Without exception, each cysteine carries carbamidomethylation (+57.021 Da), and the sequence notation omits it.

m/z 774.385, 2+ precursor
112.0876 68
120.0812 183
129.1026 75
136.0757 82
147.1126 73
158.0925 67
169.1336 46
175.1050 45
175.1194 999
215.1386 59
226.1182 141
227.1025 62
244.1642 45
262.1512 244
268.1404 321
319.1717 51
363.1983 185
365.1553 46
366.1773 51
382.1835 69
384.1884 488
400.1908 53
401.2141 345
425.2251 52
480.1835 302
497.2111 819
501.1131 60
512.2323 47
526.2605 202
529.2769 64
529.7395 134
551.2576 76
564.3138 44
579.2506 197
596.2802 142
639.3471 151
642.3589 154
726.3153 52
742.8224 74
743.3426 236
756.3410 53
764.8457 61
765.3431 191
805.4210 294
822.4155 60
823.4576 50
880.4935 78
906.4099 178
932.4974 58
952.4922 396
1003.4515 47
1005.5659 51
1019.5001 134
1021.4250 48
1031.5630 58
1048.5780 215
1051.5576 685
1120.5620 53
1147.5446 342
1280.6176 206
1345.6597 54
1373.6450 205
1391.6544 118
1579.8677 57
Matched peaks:
175.12	y1 +R
401.21	y3 +PE
529.28	y4 +Q
642.36	y5 +L
805.42	y6 +Y
952.49	y7 +F
1051.56	y8 +V
1280.62	y10 +ND
268.14	b2 +(pyro)-QR
382.18	b3 +N
497.21	b4 +D
596.28	b5 +V
743.34	b6 +F
906.41	b7 +Y
1019.50	b8 +L
1147.54	b9 +Q
1373.65	b11 +PE
158.09	y1-NH3
384.19	y3-NH3
365.16	b3-NH3
480.18	b4-NH3
579.25	b5-NH3
726.32	b6-NH3
1345.66	a11
226.12	int. QP
227.10	int. PE
112.09	imm(R-NH3)
120.08	imm(F)
136.08	imm(Y)
Top hit: (pyro)-QRNDVFYLQPER
ID confidence: 0.99
Modified residues: cyclisation to pyroglutamate on the N-terminus | Intensity explained: 71% | From protein: Zinc finger MYM-type protein 4 (ZMYM4, Q5VZL5) | Protein's organism: Homo sapiens

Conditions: Species sampled: Homo sapiens. Experimental condition: strain: HEK293T; material: cells; method: Q Exactive, data-dependent MS/MS. The digesting enzyme was trypsin. Fragmentation type: HCD.